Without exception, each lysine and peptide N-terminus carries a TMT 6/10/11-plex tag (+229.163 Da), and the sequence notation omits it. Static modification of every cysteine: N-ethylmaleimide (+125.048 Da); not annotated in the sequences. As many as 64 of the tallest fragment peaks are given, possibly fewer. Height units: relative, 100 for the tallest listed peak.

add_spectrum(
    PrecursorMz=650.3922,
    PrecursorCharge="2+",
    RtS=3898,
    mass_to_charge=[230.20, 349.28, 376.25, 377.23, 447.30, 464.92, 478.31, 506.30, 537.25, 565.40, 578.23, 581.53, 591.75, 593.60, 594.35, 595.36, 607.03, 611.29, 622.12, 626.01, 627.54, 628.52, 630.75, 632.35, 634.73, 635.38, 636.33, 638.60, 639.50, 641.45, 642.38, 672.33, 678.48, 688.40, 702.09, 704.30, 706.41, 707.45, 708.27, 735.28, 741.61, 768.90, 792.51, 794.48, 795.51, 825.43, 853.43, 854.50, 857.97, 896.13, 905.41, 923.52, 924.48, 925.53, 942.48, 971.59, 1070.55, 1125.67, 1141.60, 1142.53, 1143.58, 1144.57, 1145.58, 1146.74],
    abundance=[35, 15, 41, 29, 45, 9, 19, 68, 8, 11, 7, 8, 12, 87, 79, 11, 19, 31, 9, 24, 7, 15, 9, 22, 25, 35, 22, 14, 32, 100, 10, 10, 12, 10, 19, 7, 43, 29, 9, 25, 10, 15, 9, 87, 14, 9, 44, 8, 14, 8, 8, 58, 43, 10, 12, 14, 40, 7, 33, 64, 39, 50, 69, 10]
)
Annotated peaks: 376.25: y1, 447.30: y2, 707.45: y4, 794.48: y5, 923.52: y6, 377.23: b1, 506.30: b2, 706.41: b4, 853.43: b5, 688.40: b4-H2O, 349.28: a1, 478.31: a2, 565.40: a3, 825.43: a5, 641.45: prec-H2O++, 708.27: y4 M+1, 795.51: y5 M+1, 854.50: b5 M+1
Best match: FESLFAK, probability 0.99
Molecular formula: C57[13C]8H100N10[15N]2O15
Calculated mass: 1298.7640 Da
Cleavages seen: 6 of 6
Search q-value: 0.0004
Protein: Phospholipid-transporting ATPase ABCA3 (Abca3, Q8R420)
Species: Mus musculus
Observed mass: 1298.770 Da

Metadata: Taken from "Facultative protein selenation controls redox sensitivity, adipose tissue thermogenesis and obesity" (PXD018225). Organism: Mus musculus. Proteolytic enzyme: trypsin. Setup: LTQ Orbitrap Velos, CID. MS2 resolution: low (0.5 m/z tolerance).